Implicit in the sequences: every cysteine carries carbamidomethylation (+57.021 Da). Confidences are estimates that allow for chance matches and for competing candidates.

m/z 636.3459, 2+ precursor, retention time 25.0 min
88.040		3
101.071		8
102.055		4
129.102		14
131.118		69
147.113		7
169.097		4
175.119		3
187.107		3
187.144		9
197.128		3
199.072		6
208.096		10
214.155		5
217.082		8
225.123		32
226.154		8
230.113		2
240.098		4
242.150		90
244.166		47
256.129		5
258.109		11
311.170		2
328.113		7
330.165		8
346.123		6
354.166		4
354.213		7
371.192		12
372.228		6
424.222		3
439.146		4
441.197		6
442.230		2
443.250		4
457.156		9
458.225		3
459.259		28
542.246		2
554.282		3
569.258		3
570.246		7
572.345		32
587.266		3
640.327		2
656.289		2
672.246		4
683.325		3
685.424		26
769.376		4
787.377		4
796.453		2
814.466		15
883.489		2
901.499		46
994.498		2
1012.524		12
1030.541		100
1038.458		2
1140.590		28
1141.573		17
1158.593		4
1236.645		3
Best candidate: LQESEILSQPK (prob. 0.99)
Monoisotopic mass: 1270.6769 Da; Precursor error: +0.3 ppm; Intensity explained: 80%; Bonds covered: 10 of 10; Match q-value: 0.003; Source protein: Partner and localizer of BRCA2 (PALB2, Q86YC2); Termini: one end was not made by the enzyme
Fragment assignments: 101.07 -> imm(Q) | 102.06 -> imm(E) | 129.10 -> y_1-H2O | 147.11 -> y_1 | 199.07 -> internal ES-H2O | 214.16 -> a_2 | 217.08 -> internal ES | 225.12 -> b_2-NH3 | 226.15 -> y_2-H2O | 230.11 -> internal QE-CO | 240.10 -> internal QE-H2O | 242.15 -> b_2 | 244.17 -> y_2 | 258.11 -> internal QE | 328.11 -> internal ESE-H2O | 330.17 -> internal SEI | 346.12 -> internal ESE | 354.17 -> b_3-NH3 | 354.21 -> y_3-H2O | 371.19 -> b_3 | 372.23 -> y_3 | 441.20 -> b_4-NH3 | 442.23 -> y_4-NH3 | 443.25 -> internal SEIL | 458.23 -> b_4 | 459.26 -> y_4 | 569.26 -> b_5-H2O | 570.25 -> b_5-NH3 | 572.35 -> y_5 | 587.27 -> b_5 | 683.33 -> b_6-NH3 | 685.42 -> y_6 | 796.45 -> y_7-H2O | 814.47 -> y_7 | 883.49 -> y_8-H2O | 901.50 -> y_8 | 1012.52 -> y_9-H2O | 1030.54 -> y_9 | 1140.59 -> y_10-H2O | 1141.57 -> y_10-NH3 | 1158.59 -> y_10

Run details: Sample origin: Homo sapiens. The protease here was trypsin. Tandem mass spectra were obtained on Q Exactive by means of HCD fragmentation.